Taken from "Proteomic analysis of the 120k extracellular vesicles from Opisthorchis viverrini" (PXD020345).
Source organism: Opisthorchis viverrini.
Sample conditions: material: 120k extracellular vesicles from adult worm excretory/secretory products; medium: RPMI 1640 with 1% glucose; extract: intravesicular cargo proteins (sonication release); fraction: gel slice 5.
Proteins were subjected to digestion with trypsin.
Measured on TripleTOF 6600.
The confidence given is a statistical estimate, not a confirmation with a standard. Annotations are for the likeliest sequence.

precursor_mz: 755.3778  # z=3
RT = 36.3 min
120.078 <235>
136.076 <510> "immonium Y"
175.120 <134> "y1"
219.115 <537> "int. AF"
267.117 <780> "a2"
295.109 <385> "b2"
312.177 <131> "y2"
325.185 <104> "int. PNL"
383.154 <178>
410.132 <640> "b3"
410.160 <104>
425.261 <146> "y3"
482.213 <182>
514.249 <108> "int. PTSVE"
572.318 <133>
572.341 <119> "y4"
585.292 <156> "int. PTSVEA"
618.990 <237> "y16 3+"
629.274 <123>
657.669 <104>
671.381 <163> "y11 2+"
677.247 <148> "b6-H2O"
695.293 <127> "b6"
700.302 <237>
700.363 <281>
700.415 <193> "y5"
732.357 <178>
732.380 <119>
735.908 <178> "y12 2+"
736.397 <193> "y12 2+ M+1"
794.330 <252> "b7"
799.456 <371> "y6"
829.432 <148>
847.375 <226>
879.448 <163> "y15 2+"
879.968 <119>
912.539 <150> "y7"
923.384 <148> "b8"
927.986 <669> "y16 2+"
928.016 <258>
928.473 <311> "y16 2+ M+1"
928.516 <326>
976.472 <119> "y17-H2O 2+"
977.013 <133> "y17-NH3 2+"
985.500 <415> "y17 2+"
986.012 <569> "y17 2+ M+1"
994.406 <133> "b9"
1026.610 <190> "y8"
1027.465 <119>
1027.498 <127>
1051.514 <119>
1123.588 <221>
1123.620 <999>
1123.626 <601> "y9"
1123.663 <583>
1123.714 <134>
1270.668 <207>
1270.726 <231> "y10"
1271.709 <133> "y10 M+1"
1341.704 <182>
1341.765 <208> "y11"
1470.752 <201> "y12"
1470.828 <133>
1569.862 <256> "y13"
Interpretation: YMDPTSVEAFPNLVQFIHR [0.99]
PTMs: none
Chemical formula: C104H154N26O29S
Calculated mass: 2263.1096 Da
Mass error: +0.9 ppm
Intensity explained: 64%
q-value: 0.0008
Precursor neutral mass: 2263.112 Da
Residues whose order the peaks leave open: Y1-M2, T5-S6